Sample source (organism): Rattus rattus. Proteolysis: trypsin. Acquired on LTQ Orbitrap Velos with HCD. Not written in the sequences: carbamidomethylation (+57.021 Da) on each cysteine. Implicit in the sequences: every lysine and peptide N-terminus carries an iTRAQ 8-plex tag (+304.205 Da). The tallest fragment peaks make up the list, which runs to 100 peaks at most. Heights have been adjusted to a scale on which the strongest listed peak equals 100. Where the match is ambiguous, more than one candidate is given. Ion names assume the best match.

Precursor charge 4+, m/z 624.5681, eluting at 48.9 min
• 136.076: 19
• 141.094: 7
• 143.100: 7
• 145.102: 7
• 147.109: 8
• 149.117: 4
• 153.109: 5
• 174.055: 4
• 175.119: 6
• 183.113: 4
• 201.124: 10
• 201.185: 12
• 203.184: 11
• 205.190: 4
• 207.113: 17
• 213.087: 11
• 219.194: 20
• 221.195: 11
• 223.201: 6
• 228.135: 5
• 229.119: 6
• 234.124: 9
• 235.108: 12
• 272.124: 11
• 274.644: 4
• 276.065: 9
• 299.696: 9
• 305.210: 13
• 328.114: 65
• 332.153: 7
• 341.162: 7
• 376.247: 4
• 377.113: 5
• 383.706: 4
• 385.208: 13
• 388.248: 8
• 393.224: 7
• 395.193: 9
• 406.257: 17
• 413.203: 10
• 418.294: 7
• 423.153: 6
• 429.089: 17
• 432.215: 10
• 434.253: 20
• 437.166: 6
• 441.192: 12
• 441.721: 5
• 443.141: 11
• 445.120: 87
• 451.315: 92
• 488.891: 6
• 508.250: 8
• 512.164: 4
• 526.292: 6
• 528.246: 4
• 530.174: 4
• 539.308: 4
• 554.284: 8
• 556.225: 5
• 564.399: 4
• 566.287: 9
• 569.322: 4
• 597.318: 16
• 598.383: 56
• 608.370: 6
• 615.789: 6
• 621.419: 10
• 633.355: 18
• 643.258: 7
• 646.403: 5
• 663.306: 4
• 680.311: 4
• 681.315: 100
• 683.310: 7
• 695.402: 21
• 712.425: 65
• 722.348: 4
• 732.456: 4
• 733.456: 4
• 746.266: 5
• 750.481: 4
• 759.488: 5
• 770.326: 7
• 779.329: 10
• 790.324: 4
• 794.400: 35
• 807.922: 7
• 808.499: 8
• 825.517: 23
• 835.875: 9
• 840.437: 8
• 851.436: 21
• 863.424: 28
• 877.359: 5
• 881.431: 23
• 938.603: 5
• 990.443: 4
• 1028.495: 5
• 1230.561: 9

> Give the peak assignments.
183.113 -> IS-H2O internal, 201.124 -> IS internal, 207.113 -> SF-CO internal, 213.087 -> DP internal, 228.135 -> LN internal, 229.119 -> DI internal, 235.108 -> SF internal, 276.065 -> CD internal, 299.696 -> y2^2, 305.210 -> intact tag, 328.114 -> DPD internal, 406.257 -> b1, 437.166 -> SFSD internal, 441.192 -> PDDL internal, 443.141 -> DPDD internal, 451.315 -> y1, 554.284 -> PDDLL internal, 566.287 -> b2, 598.383 -> y2, 633.355 -> y8^2, 663.306 -> b3-H2O, 681.315 -> b3, 695.402 -> y3-NH3, 712.425 -> y3, 794.400 -> b4, 807.922 -> y11^2, 808.499 -> y4-NH3, 825.517 -> y4, 851.436 -> y12^2, 863.424 -> b5-H2O, 881.431 -> b5, 938.603 -> y5, 1028.495 -> b6, 1230.561 -> b8

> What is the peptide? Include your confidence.
TCDISFSDPDDLLNFK - 0.99